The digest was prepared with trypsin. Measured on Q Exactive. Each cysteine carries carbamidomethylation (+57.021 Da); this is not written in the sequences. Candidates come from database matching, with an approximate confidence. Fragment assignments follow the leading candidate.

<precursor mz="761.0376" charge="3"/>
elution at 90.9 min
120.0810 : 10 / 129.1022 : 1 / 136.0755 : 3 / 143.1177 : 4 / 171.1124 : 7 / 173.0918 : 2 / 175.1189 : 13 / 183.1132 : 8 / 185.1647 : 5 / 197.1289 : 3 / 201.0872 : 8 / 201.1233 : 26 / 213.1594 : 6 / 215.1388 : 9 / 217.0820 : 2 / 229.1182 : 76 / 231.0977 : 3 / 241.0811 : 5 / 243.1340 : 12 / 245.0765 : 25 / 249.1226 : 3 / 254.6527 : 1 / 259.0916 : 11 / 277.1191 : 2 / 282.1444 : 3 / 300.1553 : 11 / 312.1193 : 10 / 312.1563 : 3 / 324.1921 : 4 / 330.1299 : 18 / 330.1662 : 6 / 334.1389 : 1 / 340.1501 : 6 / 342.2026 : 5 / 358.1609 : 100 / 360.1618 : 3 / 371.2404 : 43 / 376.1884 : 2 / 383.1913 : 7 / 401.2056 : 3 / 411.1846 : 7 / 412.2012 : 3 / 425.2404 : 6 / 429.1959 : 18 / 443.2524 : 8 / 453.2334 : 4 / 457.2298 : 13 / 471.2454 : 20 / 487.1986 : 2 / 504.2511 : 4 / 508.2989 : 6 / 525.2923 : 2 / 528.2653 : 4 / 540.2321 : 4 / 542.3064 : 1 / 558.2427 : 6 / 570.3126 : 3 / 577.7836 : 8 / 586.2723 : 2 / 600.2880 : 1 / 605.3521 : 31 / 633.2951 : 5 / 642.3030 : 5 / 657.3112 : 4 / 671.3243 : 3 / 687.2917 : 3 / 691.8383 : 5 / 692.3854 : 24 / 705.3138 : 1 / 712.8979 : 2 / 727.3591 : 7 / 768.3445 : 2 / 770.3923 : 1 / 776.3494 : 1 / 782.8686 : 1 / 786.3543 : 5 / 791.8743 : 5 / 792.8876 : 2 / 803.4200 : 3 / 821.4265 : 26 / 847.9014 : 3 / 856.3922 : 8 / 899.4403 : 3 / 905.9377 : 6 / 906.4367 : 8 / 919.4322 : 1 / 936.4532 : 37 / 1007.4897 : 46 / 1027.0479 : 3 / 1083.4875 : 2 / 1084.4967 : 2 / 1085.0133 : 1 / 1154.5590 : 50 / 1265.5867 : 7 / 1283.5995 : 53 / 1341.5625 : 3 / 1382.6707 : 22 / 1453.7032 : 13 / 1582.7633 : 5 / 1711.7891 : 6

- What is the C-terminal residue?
  Arginine [R].

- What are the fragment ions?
  - y1 +R, 175.1189
- y3 +PV, 371.2404
- y4 +H, 508.2989
- y4++, 254.6527
- y5 +P, 605.3521
- y6 +S, 692.3854
- y7 +E, 821.4265
- y8 +D, 936.4532
- y9 +A, 1007.4897
- y9++, 504.2511
- y10 +F, 1154.5590
- y10++, 577.7836
- y11 +E, 1283.5995
- y11++, 642.3030
- y12 +V, 1382.6707
- y12++, 691.8383
- y13 +A, 1453.7032
- y13++, 727.3591
- y14 +E, 1582.7633
- y14++, 791.8743
- y15 +E, 1711.7891
- y15++, 856.3922
- y16++ +V, 905.9377
- b2 +ID, 229.1182
- b3 +E, 358.1609
- b4 +L, 471.2454
- b5 +V, 570.3126
- b8 +EEA, 899.4403
- y7-H2O, 803.4200
- y8-NH3, 919.4322
- y11-H2O, 1265.5867
- y11-H2O++, 633.2951
- y14-H2O++, 782.8686
- b3-H2O, 340.1501
- b4-H2O, 453.2334
- a2, 201.1233
- a3, 330.1662
- a4, 443.2524
- internal-AV-CO, 143.1177
- internal-AV, 171.1124
- internal-EA-CO, 173.0918
- internal-LV-CO, 185.1647
- internal-PV, 197.1289
- internal-EA, 201.0872
- internal-LV, 213.1594
- internal-EL-CO, 215.1388
- internal-ES, 217.0820
- internal-EE-CO, 231.0977
- internal-EE-H2O, 241.0811
- internal-EL, 243.1340
- internal-DE, 245.0765
- internal-EF-CO, 249.1226
- internal-EE, 259.0916
- internal-EF, 277.1191
- internal-EAV-H2O, 282.1444
- internal-EAV, 300.1553
- internal-EEA-H2O, 312.1193
- internal-ELV-H2O, 324.1921
- internal-EEA, 330.1299
- internal-FAD, 334.1389
- internal-ELV, 342.2026
- internal-VEF, 376.1884
- internal-VEEA, 429.1959
- internal-DELV, 457.2298
- imm F, 120.0810
- y16++ isotope, 906.4367

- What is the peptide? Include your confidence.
  IDELVEEAVEFADESPHPVR - 0.99

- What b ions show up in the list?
  b2, b3, b4, b5 and b8.

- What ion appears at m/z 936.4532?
  Peak m/z 936.4532 -> y8: the last 8 residues (DESPHPVR), charge 1+.

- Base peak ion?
  The peak at m/z 358.1609 is assigned to b3, which represents the first 3 residues (IDE), charge 1+.

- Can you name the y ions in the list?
  y1, y3, y4, y5, y6, y7, y8, y9, y10, y11, y12, y13, y14, y15 and y16.